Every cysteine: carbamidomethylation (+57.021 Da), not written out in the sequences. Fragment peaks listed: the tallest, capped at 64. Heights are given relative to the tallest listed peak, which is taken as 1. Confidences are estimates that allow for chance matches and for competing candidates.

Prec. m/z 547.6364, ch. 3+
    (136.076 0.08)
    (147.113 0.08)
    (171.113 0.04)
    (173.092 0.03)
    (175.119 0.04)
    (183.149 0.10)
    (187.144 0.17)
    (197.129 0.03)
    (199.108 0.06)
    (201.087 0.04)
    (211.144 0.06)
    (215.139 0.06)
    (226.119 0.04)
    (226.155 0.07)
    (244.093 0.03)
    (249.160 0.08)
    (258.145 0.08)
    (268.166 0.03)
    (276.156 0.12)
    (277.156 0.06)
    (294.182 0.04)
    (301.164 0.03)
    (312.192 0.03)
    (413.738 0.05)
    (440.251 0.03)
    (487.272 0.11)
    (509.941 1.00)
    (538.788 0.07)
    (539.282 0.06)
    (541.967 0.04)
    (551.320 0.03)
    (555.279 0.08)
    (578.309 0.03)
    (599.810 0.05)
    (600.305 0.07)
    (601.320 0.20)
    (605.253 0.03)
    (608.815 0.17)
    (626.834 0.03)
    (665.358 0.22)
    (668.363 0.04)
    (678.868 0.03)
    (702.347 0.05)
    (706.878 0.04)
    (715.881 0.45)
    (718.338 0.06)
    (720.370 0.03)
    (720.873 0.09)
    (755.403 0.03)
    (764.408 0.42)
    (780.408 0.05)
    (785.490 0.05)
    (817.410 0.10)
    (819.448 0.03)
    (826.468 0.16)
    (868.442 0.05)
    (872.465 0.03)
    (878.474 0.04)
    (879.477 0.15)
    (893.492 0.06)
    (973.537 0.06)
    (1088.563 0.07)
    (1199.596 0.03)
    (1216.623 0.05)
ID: LPTIQDFPKPVEEK
ID confidence: confident
Modified residues: none; Formula: C76H121N17O23; Error: +3.2 ppm; Bond coverage: 10 of 13; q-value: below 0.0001; Neutral mass: 1639.887 Da
Peak identities: {"y1": 147.113, "PT-28 internal": 171.113, "a2": 183.149, "TI-28 internal": 187.144, "PV internal": 197.129, "PT internal": 199.108, "b2": 211.144, "TI internal": 215.139, "PK internal": 226.155, "QD internal": 244.093, "y2-18": 258.145, "y2": 276.156, "b3-18": 294.182, "y5^2+": 301.164, "b3": 312.192, "y7^2+": 413.738, "PTIQ internal": 440.251, "y8^2+": 487.272, "y13^3+": 509.941, "PKPVE internal": 551.320, "PTIQD internal": 555.279, "y10-18^2+": 599.810, "y10-17^2+": 600.305, "y5": 601.320, "y10^2+": 608.815, "y11^2+": 665.358, "b6": 668.363, "PTIQDF internal": 702.347, "y12-18^2+": 706.878, "y12^2+": 715.881, "y13-18^2+": 755.403, "y13^2+": 764.408, "y7": 826.468, "y8": 973.537, "y9": 1088.563, "y10-17": 1199.596, "y10": 1216.623}

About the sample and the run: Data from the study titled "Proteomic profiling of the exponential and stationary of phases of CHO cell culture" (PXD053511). In terms of species, the sample is from Cricetulus griseus. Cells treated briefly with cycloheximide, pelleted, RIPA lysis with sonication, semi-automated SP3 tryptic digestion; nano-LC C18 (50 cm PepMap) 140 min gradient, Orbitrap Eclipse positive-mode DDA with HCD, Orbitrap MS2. Conditions of this sample: strain: CHO-K1GS (non-antibody producing); material: cell pellet; medium: CD FortiCHO with 4 mM L-glutamine; treatment: cycloheximide before harvest; dose: 100 µg/ml for 5 min; time: 96 h (exponential phase). Proteins were cut into peptides with trypsin. Instrument = Orbitrap Eclipse; fragmentation = HCD.